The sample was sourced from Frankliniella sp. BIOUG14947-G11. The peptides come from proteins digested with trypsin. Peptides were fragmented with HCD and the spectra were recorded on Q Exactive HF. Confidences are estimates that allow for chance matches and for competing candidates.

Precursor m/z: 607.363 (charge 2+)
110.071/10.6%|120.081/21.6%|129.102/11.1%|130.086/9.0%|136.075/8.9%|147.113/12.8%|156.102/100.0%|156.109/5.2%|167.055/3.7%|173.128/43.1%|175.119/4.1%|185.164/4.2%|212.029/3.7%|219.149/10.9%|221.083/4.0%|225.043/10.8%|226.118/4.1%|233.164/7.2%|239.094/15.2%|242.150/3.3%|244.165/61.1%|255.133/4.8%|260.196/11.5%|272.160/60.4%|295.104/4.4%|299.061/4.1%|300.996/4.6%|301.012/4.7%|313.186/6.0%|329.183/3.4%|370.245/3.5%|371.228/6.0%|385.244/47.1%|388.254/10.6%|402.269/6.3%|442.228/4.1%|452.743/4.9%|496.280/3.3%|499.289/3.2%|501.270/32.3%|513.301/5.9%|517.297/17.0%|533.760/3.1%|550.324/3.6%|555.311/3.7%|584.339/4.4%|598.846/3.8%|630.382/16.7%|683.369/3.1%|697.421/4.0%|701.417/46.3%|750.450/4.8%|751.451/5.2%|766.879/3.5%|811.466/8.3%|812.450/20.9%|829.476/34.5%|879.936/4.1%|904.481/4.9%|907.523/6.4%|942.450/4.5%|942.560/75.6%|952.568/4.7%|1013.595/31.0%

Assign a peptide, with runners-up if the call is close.
K[+72.0211]ALQALEQLK
Certainty: fairly high

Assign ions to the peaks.
y8 942.560, a2 244.165, b2 272.160, b3 385.244, y6 701.417, a1 173.128, y7 829.476, y9 1013.595, y7-NH3 812.450, y4 517.297, y5 630.382, y1 147.113, y2 260.196, y1-H2O 129.102, y3 388.254, y1-NH3 130.086, y7-H2O 811.466, y3-NH3 371.228, int. ALQ 313.186, b4 513.301, b2-NH3 255.133, b5 584.339, int. QALE 442.228, b6 697.421, parent-NH3 2+ 598.846, y3-H2O 370.245, int. LQ 242.150, b4-NH3 496.280, y4-H2O 499.289

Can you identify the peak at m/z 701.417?
At m/z 701.417: y6, corresponding to the last 6 residues (ALEQLK), charge 1+.

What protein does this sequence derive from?
40S ribosomal protein S19 (LOC113210823, A0A6J1T282, Frankliniella occidentalis), residues 102 to 111; it is shared, with other genes numbering 1.

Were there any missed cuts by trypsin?
No missed sites.